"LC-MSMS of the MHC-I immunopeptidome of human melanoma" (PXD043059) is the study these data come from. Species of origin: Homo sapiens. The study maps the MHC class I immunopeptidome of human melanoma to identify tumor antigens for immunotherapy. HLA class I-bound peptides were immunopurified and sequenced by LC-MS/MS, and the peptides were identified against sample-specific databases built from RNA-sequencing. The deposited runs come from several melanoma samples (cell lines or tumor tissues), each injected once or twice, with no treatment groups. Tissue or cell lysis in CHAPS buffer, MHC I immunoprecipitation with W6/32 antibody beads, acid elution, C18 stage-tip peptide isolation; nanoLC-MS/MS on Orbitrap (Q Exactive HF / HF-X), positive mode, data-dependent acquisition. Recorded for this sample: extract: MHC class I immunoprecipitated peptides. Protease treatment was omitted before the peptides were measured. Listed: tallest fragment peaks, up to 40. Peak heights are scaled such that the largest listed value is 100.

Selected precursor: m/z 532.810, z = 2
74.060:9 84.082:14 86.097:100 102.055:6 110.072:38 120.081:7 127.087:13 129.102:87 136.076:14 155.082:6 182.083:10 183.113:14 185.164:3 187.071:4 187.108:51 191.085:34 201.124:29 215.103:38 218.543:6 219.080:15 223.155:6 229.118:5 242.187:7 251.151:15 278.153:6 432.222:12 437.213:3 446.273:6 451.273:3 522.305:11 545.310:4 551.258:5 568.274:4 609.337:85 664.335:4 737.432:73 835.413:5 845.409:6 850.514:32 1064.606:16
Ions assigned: 84.08 [imm K-17], 86.10 [imm L/I], 136.08 [imm Y], 182.08 [y1], 187.11 [a2], 215.10 [b2], 242.19 [IK internal], 522.31 [y4], 609.34 [y5], 737.43 [y6], 850.51 [y7], 1064.61 [p]
Top candidate: DVIKSAIRY (99%)
Modified residues: none
Elemental formula: C48H81N13O14
Calculated monoisotopic mass: 1063.6026 Da
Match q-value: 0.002
Organism: Homo sapiens
Order not fixed by the main ion series: D1-V2, A6-R8